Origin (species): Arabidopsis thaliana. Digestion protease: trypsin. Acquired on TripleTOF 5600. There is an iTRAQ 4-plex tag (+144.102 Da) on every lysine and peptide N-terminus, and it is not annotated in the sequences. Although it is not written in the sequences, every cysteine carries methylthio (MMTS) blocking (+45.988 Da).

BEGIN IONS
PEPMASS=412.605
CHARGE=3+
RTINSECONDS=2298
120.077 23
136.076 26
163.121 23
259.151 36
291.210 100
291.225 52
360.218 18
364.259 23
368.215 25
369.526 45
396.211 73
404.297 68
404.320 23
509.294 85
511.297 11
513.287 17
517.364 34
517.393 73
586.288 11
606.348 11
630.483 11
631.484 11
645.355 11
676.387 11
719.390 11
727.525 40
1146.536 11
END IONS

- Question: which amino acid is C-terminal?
  K, lysine.

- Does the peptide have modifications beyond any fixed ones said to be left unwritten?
  Modifications to report: none.

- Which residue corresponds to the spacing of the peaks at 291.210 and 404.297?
  Measured gap 113.087 versus residue mass 113.084: a match to leucine or isoleucine (L/I).

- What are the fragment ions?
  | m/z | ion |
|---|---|
| 259.151 | b(1) |
| 291.210 | y(1) |
| 360.218 | b(5)++ |
| 364.259 | y(5)++ |
| 368.215 | a(2) |
| 396.211 | b(2) |
| 404.297 | y(2) |
| 509.294 | b(3) |
| 606.348 | b(4) |
| 727.525 | y(5) |

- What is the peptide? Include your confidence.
  NHIPLLLK [very strong]

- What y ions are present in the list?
  y1, y2 and y5.

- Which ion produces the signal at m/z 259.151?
  For m/z 259.151, the assignment is b(1): the first residue (N), charge 1+.